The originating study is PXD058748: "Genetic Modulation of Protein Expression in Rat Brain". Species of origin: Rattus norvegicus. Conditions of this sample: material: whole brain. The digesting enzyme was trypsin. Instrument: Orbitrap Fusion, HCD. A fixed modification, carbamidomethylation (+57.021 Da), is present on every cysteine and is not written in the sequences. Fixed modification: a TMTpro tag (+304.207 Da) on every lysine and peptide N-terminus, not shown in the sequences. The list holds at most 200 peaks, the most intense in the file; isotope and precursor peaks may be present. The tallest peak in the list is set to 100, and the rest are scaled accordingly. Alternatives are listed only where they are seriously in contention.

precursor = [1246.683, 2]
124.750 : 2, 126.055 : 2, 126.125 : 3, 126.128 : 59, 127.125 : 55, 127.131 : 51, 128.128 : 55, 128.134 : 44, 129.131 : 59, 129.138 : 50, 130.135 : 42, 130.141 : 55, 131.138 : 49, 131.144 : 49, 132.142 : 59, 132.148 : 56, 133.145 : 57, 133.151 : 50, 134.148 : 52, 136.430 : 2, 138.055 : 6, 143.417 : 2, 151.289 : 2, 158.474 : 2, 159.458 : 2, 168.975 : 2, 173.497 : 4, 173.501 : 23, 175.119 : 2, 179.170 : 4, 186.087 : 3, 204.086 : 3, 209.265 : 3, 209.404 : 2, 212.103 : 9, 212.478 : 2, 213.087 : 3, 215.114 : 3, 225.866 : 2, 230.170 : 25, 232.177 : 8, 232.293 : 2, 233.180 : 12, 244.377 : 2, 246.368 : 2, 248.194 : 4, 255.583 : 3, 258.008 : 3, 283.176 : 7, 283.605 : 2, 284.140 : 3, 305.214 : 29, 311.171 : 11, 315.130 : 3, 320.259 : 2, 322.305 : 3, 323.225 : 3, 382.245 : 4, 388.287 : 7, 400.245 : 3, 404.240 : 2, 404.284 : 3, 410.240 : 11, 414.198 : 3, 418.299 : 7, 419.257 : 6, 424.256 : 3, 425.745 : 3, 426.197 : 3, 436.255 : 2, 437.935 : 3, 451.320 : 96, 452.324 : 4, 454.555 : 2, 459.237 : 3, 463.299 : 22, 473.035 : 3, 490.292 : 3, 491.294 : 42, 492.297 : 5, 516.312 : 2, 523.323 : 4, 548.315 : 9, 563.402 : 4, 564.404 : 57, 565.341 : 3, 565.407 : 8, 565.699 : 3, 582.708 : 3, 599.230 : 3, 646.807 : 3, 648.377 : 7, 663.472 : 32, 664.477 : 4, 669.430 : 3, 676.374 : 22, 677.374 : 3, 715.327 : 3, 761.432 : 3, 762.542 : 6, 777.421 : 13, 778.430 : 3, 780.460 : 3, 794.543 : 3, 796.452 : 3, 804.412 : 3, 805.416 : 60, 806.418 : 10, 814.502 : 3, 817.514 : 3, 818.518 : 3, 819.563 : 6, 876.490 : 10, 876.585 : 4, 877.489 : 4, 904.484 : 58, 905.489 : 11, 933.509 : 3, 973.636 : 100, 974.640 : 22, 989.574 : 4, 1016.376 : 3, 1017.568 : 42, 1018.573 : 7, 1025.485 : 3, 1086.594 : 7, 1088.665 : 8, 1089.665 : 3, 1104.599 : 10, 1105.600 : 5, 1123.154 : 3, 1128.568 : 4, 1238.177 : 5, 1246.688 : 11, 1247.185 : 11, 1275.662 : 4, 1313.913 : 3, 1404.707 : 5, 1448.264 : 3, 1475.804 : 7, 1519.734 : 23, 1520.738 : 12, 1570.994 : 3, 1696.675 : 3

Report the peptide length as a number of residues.
A total of 18 residues.

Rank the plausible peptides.
WGQEVISGNEDPGGVVLK
ID confidence: 99%

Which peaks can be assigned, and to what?
451.320 → y1+ +K
564.404 → y2+ +L
663.472 → y3+ +V
762.542 → y4+ +V
819.563 → y5+ +G
876.585 → y6+ +G
973.636 → y7+ +P
1088.665 → y8+ +D
1475.804 → y12+
491.294 → b1+ +W
548.315 → b2+ +G
676.374 → b3+ +Q
805.416 → b4+ +E
904.484 → b5+ +V
1017.568 → b6+ +I
1104.599 → b7+ +S
1275.662 → b9+ +GN
1404.707 → b10+ +E
1519.734 → b11+ +D
1086.594 → b7-H2O+
463.299 → a1+
648.377 → a3+
777.421 → a4+
876.490 → a5+
989.574 → a6+
1238.177 → p-NH3++
1246.688 → p++
186.087 → int GQ
212.103 → int PGG
213.087 → int DP
311.171 → int PGGV
315.130 → int GQE
410.240 → int PGGVV
414.198 → int GQEV
523.323 → int PGGVVL
305.214 → cleaved tag
126.125 → tag reporter
126.128 → tag reporter
127.125 → tag reporter
127.131 → tag reporter
128.128 → tag reporter
128.134 → tag reporter
129.131 → tag reporter
129.138 → tag reporter
130.135 → tag reporter
130.141 → tag reporter
131.138 → tag reporter
131.144 → tag reporter
132.142 → tag reporter
132.148 → tag reporter
133.145 → tag reporter
133.151 → tag reporter
134.148 → tag reporter
452.324 → y1+ M+1
492.297 → b1+ M+1
565.407 → y2+ M+1
664.477 → y3+ M+1
677.374 → b3+ M+1
778.430 → a4+ M+1
806.418 → b4+ M+1
877.489 → a5+ M+1
905.489 → b5+ M+1
974.640 → y7+ M+1
1018.573 → b6+ M+1
1089.665 → y8+ M+1
1105.600 → b7+ M+1
1247.185 → p++ M+1
1520.738 → b11+ M+1

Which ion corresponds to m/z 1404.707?
The ion b10+ accounts for m/z 1404.707: the first 10 residues (WGQEVISGNE), charge 1+.

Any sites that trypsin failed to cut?
Count: 0.